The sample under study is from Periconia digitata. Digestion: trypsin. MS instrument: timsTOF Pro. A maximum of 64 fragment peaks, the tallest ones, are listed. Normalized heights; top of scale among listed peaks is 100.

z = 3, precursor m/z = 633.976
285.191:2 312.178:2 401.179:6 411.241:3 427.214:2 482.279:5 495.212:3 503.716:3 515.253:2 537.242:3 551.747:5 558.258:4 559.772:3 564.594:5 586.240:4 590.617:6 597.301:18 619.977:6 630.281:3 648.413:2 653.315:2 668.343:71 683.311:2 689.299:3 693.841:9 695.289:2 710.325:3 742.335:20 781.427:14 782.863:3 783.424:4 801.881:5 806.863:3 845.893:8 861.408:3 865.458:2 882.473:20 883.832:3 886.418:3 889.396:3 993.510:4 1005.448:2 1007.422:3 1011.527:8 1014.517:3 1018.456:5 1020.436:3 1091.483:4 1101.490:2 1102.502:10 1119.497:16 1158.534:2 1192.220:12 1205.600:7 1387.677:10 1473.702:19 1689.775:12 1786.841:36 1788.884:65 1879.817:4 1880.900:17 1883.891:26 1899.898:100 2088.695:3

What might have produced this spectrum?
1. LPSESPMFETIADAVHR	very high

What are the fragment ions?
- y2, 312.178
- y3, 411.241
- b4, 427.214
- y4, 482.279
- y5, 597.301
- y6, 668.343
- y12^2+, 693.841
- b7, 742.335
- y7, 781.427
- y14^2+, 801.881
- a8, 861.408
- y8-NH3, 865.458
- y8, 882.473
- b8, 889.396
- y9-H2O, 993.510
- y9, 1011.527
- b9, 1018.456
- b10-H2O, 1101.490
- b10, 1119.497
- y13, 1473.702
- y15, 1689.775
- y16, 1786.841